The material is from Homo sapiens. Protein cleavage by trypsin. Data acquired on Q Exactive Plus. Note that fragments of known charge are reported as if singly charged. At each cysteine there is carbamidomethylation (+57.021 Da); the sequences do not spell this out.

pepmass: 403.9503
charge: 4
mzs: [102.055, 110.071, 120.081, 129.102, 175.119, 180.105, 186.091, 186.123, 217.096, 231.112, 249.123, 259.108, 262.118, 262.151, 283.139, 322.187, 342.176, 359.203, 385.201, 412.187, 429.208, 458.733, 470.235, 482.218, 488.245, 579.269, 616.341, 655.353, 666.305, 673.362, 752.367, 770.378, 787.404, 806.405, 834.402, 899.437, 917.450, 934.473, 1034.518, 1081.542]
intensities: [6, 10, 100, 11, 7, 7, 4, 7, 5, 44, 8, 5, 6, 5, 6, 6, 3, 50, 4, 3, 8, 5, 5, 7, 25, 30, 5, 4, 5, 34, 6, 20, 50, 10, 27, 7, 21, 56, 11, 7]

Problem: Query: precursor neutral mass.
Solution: First m/z − 1.00728, then × 4: 1611.772 Da.

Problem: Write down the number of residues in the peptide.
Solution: Peptide length = 13 residues.

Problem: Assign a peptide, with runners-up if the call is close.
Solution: HKNMSVHLSPCFR (confidence 0.99)

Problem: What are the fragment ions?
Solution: [(175.119, "y1"), (322.187, "y2"), (482.218, "y3"), (579.269, "y4"), (666.305, "y5"), (834.402, "b7"), (1034.518, "b9"), (806.405, "a7"), (110.071, "imm(H)"), (120.081, "imm(F)")]

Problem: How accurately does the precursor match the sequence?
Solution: m/z calculated: 403.9513. Resulting error: -2.6 ppm.

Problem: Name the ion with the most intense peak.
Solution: m/z 120.081 is labelled imm(F), which refers to the immonium ion of phenylalanine.

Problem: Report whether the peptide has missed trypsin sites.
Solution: n = 1; after K2.